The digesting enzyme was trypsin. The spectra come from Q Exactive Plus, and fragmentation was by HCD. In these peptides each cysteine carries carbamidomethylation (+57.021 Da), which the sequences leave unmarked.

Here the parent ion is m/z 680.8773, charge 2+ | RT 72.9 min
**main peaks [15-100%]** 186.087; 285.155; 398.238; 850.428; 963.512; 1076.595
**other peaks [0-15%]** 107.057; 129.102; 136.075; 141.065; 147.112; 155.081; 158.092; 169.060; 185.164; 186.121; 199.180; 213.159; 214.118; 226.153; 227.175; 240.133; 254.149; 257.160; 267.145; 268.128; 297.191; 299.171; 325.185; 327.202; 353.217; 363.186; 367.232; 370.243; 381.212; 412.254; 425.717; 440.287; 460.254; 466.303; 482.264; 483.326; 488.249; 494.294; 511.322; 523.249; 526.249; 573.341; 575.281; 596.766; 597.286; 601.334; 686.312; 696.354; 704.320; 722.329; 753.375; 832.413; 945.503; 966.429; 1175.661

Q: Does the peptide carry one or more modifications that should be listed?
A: Modifications to report: none.

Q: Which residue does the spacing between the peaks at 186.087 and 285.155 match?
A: Observed difference: 99.068. Matching residue: valine (V). Residue mass: 99.068.

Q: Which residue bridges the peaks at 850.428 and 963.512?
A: Peak-to-peak difference 113.084; matches leucine or isoleucine (L/I), residue mass 113.084.

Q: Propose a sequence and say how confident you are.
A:
- ANVILPGVAYSEK: 99%

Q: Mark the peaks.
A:
147.112 → y1 +K
363.186 → y3 +SE
526.249 → y4 +Y
597.286 → y5 +A
696.354 → y6 +V
753.375 → y7 +G
850.428 → y8 +P
425.717 → y8²⁺
963.512 → y9 +L
482.264 → y9²⁺
1076.595 → y10 +I
1175.661 → y11 +V
186.087 → b2 +AN
285.155 → b3 +V
398.238 → b4 +I
511.322 → b5 +L
129.102 → y1-H2O
832.413 → y8-H2O
945.503 → y9-H2O
169.060 → b2-NH3
267.145 → b3-H2O
268.128 → b3-NH3
381.212 → b4-NH3
494.294 → b5-NH3
158.092 → a2
257.160 → a3
370.243 → a4
483.326 → a5
155.081 → int. PG
185.164 → int. VI-CO
186.121 → int. NV-CO
199.180 → int. IL-CO
213.159 → int. VI
214.118 → int. NV
227.175 → int. IL
254.149 → int. PGV
325.185 → int. PGVA
327.202 → int. NVI
367.232 → int. LPGV
440.287 → int. NVIL
488.249 → int. PGVAY
575.281 → int. PGVAYS
136.075 → imm. Y

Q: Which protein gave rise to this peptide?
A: NADH dehydrogenase [ubiquinone] iron-sulfur protein 1, mitochondrial (AXG93_2423s1290, A0A176VNQ2), residues 661 to 673.

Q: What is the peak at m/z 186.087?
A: The peak at m/z 186.087 is assigned to b2, which represents the first 2 residues (AN), charge 1+.